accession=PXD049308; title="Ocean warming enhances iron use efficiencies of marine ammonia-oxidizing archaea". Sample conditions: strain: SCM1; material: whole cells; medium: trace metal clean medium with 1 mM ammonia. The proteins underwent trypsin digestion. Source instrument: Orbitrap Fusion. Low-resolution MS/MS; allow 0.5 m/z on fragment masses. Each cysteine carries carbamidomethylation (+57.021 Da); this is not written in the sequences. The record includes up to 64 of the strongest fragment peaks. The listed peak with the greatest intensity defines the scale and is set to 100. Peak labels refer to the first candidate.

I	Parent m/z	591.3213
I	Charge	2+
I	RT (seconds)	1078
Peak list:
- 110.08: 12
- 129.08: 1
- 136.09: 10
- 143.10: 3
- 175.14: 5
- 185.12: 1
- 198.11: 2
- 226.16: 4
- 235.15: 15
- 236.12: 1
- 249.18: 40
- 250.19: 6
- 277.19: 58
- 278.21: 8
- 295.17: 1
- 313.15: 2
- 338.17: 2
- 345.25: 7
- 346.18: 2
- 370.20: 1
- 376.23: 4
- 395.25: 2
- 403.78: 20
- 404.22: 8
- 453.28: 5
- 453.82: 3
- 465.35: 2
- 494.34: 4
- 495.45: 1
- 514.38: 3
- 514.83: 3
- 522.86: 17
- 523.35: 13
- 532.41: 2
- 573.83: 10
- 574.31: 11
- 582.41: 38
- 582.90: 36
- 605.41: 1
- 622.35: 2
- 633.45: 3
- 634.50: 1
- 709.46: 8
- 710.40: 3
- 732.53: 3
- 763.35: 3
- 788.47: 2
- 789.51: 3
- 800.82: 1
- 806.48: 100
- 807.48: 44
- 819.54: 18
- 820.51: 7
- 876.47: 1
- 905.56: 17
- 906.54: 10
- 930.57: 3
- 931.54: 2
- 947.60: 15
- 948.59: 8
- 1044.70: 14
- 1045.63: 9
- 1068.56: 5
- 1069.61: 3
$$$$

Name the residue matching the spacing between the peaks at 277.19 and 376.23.
Difference 99.04, in line with valine (V) (residue mass 99.07).

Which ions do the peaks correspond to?
y1 = 175.14, y4 = 494.34, y5 = 622.35, y6 = 709.46, y7 = 806.48, y7++ = 403.78, y8 = 905.56, y8++ = 453.28, y9 = 1068.56, b2 = 277.19, b3 = 376.23, y7-H2O = 788.47, y7-NH3 = 789.51, a2 = 249.18, p-H2O++ = 582.41, Y immonium = 136.09, y4 isotope = 495.45, y6 isotope = 710.40, y7 isotope = 807.48, y8 isotope = 906.54, y9 isotope = 1069.61

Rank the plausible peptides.
1. IYVPSQGVYR (prob. 99%)

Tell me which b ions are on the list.
b2 and b3.

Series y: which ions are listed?
y1, y4, y5, y6, y7, y8 and y9.